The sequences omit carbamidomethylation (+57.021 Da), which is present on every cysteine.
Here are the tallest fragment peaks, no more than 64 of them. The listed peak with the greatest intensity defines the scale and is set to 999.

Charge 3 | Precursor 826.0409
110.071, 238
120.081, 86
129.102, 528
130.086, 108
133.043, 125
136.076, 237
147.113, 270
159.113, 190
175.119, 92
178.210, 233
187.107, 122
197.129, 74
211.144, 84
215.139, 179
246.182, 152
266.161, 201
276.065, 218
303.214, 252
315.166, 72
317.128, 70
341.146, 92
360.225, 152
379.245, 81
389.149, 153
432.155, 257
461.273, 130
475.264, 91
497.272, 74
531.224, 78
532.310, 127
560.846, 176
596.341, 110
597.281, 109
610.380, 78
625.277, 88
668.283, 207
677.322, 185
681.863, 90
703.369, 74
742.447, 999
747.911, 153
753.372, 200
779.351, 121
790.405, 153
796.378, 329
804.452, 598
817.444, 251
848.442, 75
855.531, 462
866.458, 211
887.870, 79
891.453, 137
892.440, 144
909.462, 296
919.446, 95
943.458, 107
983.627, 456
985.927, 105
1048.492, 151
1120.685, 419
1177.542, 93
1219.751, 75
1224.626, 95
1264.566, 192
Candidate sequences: unknown

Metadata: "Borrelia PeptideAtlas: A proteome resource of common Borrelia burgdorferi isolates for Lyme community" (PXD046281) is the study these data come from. The sample is from Borreliella burgdorferi. The sample: run type: fraction series; strain: B31-5A4; extract: total proteome, high pH reversed-phase fractionation; fraction: fraction 11.